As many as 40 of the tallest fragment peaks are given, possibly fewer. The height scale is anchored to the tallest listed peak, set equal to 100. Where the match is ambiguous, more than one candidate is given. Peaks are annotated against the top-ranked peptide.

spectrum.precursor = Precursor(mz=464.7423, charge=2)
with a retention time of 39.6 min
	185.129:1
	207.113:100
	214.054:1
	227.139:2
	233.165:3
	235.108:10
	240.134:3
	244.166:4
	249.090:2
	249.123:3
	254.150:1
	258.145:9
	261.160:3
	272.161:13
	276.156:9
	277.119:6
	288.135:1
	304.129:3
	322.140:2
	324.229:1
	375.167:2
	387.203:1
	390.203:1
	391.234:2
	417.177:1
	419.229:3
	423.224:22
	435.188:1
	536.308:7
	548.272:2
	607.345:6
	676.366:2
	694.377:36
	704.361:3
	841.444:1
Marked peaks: 185.129 int. AI; 207.113 a2; 233.165 int. IF-28; 235.108 b2; 249.123 int. FE-28; 254.150 int. SAI-18; 258.145 y2-18; 261.160 int. IF; 272.161 int. SAI; 276.156 y2; 277.119 int. FE; 304.129 b3-18; 322.140 b3; 375.167 b4-18; 390.203 int. IFE; 419.229 int. FSAI; 423.224 y3; 536.308 y4; 607.345 y5; 676.366 y6-18; 694.377 y6; 841.444 y7
Assignment: SFSAIFEK
Assignment confidence: confident
Modified residues: none
Chemical formula: C44H65N9O13
Source protein: Bifunctional purine biosynthesis protein PurH (purH, Q8KFK6)
Location: 241-248
Protein's organism: Chlorobaculum tepidum
Observed mass: 927.470 Da
Residues whose order the peaks leave open: E7-K8

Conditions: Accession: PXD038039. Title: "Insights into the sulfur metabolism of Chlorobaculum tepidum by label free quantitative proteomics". Biological source: Chlorobaculum tepidum TLS. Sample conditions: material: extracellular sulfur globules; time: 40 hours post incubation. Peptides were generated by digestion with trypsin. Method used for fragmentation: HCD.